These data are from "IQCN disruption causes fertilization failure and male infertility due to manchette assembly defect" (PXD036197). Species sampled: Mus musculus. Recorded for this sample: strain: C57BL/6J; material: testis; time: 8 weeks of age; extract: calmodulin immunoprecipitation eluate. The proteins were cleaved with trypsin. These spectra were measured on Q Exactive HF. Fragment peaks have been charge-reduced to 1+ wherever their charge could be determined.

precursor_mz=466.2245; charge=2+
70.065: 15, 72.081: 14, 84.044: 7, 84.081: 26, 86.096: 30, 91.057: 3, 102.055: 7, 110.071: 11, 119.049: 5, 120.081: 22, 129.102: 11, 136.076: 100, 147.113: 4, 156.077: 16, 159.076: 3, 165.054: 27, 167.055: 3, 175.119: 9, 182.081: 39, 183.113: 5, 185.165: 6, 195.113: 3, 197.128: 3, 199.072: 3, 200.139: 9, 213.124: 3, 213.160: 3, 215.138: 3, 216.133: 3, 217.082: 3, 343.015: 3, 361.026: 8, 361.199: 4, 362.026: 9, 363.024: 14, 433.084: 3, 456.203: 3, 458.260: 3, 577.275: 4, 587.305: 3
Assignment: KSEIEYY
Reliability: moderate, 70%
Competing matches: something else [very weak, 30%]
Labelled peaks: {"immonium E-H2O": 84.044, "immonium K-NH3": 84.081, "immonium L/I": 86.096, "immonium E": 102.055, "immonium Y": 136.076, "y1": 182.081, "b2": 216.133, "b4": 458.260, "b5": 587.305}